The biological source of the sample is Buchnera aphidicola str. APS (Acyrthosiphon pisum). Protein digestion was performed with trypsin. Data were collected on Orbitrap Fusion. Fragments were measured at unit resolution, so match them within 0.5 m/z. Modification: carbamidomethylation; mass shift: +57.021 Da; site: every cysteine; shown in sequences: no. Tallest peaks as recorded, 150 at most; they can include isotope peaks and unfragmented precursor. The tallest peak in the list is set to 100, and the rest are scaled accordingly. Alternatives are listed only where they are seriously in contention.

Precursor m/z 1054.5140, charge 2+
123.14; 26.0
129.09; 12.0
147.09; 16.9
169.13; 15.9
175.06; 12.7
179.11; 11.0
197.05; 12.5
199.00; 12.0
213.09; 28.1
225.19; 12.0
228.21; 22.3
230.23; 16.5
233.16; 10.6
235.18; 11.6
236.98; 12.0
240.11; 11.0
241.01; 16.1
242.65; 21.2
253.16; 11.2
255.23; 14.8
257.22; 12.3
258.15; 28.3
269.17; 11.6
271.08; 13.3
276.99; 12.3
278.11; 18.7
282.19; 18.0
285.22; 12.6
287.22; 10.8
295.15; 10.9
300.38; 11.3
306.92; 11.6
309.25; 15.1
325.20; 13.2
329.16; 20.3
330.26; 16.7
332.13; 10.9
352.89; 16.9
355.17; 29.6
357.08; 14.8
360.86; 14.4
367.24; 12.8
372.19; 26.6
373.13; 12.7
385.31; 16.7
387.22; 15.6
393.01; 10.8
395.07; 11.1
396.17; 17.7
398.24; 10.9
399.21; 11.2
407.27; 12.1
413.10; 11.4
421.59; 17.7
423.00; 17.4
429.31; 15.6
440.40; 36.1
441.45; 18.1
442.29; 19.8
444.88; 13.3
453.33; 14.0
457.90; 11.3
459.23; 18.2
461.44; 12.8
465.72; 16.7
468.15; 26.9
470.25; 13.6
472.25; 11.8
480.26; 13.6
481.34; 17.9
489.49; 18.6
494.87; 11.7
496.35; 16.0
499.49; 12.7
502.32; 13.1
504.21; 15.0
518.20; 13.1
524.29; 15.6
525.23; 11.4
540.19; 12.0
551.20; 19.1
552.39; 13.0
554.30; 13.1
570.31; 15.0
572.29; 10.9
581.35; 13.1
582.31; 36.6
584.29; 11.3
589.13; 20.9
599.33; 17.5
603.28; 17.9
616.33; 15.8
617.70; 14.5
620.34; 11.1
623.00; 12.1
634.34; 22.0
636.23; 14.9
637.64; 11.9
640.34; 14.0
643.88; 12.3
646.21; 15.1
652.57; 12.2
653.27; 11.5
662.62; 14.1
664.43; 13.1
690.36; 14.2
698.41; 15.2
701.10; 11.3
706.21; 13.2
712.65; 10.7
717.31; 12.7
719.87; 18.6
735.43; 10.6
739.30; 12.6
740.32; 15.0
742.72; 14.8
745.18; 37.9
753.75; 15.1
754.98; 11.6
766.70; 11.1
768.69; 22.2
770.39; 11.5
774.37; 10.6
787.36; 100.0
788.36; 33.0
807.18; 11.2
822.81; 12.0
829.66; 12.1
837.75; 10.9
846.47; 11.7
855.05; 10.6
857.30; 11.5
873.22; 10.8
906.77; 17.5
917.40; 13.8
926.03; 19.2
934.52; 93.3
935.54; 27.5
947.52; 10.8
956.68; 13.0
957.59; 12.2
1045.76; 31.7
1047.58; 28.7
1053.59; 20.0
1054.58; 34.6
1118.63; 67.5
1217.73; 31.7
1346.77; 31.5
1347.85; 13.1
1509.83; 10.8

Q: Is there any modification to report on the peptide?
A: No modification to report.

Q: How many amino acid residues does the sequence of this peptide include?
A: Residue count: 18.

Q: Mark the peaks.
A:
* 230.23 = a2
* 240.11 = b2-H2O
* 258.15 = b2
* 355.17 = b3-NH3
* 372.19 = b3
* 504.21 = y5
* 581.35 = b5-H2O
* 582.31 = b5-NH3
* 599.33 = b5
* 690.36 = y6
* 770.39 = y7-NH3
* 787.36 = y7
* 788.36 = y7 isotope
* 934.52 = y8
* 935.54 = y8 isotope
* 1045.76 = precursor-H2O^2+
* 1047.58 = y9
* 1118.63 = y10
* 1217.73 = y11
* 1346.77 = y12
* 1347.85 = y12 isotope
* 1509.83 = y13

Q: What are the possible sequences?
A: QENINYEVAIFPWNASGR
Assignment confidence: 99%

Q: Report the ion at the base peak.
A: That peak, m/z 787.36, is y7: the last 7 residues (PWNASGR), charge 1+.

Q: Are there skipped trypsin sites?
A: No site was missed.